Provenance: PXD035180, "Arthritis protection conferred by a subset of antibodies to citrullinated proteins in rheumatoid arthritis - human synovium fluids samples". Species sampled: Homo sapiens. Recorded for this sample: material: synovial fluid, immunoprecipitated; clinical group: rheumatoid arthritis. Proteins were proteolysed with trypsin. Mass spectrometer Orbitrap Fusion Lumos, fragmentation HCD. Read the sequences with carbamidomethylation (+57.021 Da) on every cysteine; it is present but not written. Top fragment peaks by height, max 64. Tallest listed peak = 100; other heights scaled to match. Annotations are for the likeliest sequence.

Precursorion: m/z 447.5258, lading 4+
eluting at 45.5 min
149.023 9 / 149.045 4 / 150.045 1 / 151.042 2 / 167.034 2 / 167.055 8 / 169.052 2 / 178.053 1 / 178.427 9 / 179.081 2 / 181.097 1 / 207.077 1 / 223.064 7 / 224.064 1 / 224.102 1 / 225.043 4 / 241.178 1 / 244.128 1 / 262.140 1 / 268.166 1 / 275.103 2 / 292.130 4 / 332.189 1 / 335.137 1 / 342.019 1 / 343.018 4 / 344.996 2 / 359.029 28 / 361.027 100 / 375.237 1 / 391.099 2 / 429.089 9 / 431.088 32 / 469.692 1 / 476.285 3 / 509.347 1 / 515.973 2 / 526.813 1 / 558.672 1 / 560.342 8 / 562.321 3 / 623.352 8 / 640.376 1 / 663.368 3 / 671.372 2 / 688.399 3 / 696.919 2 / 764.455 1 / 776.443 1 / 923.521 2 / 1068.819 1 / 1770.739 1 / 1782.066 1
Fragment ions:
y2 262.140
y5 562.321
y6 663.368
y6 2+ 332.189
y8 923.521
y14 3+ 515.973
y15 3+ 558.672
b5 509.347
y2-H2O 244.128
y14-H2O 2+ 764.455
Peptide: LKGPLLNKFLTTAKDK
Posterior probability: 0.90
Molecular formula: C83H143N21O22; Theoretical neutral mass: 1786.0717 Da; Share of listed intensity explained: 6%; Bonds covered: 7 of 15; Order not shown by the fragments: G3-L5, L6-K8, F9-L10, T12-K14, D15-K16